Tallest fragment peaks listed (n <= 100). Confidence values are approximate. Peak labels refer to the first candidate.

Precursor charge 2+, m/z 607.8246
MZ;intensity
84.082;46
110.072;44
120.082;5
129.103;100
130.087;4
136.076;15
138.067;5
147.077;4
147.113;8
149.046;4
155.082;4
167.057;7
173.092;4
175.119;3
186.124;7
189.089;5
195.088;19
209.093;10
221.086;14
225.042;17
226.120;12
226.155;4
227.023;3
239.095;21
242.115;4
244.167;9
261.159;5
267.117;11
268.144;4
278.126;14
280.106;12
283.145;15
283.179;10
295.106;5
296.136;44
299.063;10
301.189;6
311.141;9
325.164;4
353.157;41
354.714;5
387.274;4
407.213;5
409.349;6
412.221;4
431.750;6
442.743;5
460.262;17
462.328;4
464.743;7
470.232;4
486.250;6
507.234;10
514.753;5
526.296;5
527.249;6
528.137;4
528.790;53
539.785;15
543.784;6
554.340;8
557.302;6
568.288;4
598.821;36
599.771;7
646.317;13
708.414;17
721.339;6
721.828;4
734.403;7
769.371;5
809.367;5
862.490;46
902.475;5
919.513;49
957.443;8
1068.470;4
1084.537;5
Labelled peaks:
m/z 147.11: y1 +K
m/z 244.17: y2 +P
m/z 554.34: y5 +PGR
m/z 708.41: y7 +PG
m/z 354.71: y7^2
m/z 862.49: y9 +PG
m/z 431.75: y9^2
m/z 919.51: y10 +G
m/z 460.26: y10^2
m/z 528.79: y11^2 +H
m/z 557.30: y12^2 +G
m/z 296.14: b3 +TGH
m/z 353.16: b4 +G
m/z 507.23: b6 +PG
m/z 486.25: b11^2
m/z 129.10: y1-H2O
m/z 130.09: y1-NH3
m/z 226.16: y2-H2O
m/z 278.13: b3-H2O
m/z 268.14: a3
m/z 325.16: a4
m/z 598.82: p-H2O^2
m/z 155.08: int GP
m/z 195.09: int GH
m/z 84.08: Imm-K-NH3
m/z 110.07: Imm-H
Proposed peptides: {"TGHGPGPGPGRPK": "99%"}
Molecular formula: C52H83N19O15
Theoretical neutral mass: 1213.6316 Da
Precursor error: +2.5 ppm
Matched intensity: 62%
Backbone bonds with an ion: 8 of 12
Source protein: Transcriptional adapter 3 (Tada3, Q8R0L9)
Residues: 110-122
Species: Mus musculus
Precursor neutral mass: 1213.635 Da
Stretches of unproven order: P5-G6, P7-G8, P9-R11

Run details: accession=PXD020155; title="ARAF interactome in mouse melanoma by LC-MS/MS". Source organism: Mus musculus. Recorded for this sample: strain: NRAS-mutated mouse melanoma cells; material: cultured melanoma cells; medium: HAM F-12 with 10% fetal bovine serum; extract: anti-ARAF immunoprecipitation, on-bead tryptic digest. enzyme=trypsin. Acquired on Q Exactive HF-X with HCD.